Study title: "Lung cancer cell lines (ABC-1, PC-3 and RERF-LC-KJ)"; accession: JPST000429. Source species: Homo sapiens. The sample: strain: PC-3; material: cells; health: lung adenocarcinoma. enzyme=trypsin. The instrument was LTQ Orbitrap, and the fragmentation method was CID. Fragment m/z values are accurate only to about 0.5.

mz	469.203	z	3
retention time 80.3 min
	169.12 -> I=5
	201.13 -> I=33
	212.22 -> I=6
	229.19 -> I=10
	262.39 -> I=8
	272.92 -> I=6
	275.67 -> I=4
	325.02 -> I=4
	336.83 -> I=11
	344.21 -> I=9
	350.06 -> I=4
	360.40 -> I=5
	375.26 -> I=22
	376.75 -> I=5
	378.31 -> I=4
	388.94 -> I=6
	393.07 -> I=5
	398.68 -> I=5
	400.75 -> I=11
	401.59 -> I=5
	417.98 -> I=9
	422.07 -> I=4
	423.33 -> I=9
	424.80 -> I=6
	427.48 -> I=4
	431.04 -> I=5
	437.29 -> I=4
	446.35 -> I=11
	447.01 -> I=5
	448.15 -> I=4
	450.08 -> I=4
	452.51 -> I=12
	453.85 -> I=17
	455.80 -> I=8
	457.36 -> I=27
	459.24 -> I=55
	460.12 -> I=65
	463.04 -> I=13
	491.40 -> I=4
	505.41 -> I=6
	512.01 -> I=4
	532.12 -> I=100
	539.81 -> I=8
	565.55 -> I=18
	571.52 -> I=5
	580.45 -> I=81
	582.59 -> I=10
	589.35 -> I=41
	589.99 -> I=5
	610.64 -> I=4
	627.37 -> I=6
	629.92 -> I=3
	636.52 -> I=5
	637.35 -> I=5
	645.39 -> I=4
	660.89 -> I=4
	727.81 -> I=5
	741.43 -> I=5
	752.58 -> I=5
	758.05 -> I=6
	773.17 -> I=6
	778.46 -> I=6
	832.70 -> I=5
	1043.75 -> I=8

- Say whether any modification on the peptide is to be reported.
  No, none.

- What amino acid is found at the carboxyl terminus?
  That is lysine (K).

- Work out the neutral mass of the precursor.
  1404.587 Da, the result of (m/z minus 1.00728) times 3.

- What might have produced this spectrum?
  DGGNGTSPDFSHSK
Probability correct: 90%

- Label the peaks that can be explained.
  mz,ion
201.13,b(5)^2
212.22,b(3)-H2O
344.21,b(4)
532.12,y(10)^2

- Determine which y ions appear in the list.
  y10.

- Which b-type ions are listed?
  b4 and b5.